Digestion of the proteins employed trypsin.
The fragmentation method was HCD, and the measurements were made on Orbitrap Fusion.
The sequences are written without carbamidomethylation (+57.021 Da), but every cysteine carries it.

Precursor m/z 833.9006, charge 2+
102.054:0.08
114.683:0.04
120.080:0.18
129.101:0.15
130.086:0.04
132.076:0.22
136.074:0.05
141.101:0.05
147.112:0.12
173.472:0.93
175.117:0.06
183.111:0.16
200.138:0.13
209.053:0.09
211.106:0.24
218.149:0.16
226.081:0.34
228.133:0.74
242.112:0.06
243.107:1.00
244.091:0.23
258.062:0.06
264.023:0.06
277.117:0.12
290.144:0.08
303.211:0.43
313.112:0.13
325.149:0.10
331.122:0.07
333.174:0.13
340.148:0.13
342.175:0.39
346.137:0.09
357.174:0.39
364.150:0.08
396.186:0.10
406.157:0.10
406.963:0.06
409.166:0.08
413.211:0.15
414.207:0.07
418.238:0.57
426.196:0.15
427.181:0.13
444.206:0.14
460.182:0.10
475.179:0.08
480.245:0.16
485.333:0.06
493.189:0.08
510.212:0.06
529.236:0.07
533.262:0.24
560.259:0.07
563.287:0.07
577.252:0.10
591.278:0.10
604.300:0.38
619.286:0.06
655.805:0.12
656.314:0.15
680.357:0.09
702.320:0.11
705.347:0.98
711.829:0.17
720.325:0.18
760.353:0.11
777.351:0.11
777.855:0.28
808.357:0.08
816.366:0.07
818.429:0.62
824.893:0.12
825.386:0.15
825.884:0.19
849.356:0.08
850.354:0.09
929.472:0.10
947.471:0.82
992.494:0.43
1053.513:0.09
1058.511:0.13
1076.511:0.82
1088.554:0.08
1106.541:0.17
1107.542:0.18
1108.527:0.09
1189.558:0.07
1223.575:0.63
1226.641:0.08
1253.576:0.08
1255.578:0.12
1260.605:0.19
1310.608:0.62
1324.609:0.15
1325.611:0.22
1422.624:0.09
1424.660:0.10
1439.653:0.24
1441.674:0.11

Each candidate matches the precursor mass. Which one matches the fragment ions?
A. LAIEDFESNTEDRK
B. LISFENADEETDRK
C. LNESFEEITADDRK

Candidate C: LNESFEEITADDRK. Tally of matched b and y ions: 4 for A, 4 for B and 19 for C.

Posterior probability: 0.99
Labelled peaks: 102.054 -> imm. E, 120.080 -> imm. F, 129.101 -> y1-H2O, 130.086 -> y1-NH3, 147.112 -> y1, 200.138 -> a2, 211.106 -> b2-NH3, 226.081 -> int(NE-H2O), 228.133 -> b2, 244.091 -> int(NE), 277.117 -> int(FE), 303.211 -> y2, 313.112 -> int(NES-H2O), 331.122 -> int(NES), 340.148 -> b3-NH3, 346.137 -> int(ESF-H2O), 357.174 -> b3, 364.150 -> int(ESF), 406.157 -> int(FEE), 418.238 -> y3, 426.196 -> b4-H2O, 427.181 -> b4-NH3, 444.206 -> b4, 493.189 -> int(ESFE), 533.262 -> y4, 591.278 -> b5, 604.300 -> y5, 655.805 -> y11++, 705.347 -> y6, 777.351 -> y13++, 818.429 -> y7, 824.893 -> p-H2O++, 825.386 -> p-NH3++, 825.884 -> p-NH3++ 13C, 849.356 -> b7, 850.354 -> b7 13C, 947.471 -> y8, 1058.511 -> y9-H2O, 1076.511 -> y9, 1223.575 -> y10, 1310.608 -> y11, 1422.624 -> y12-NH3, 1439.653 -> y12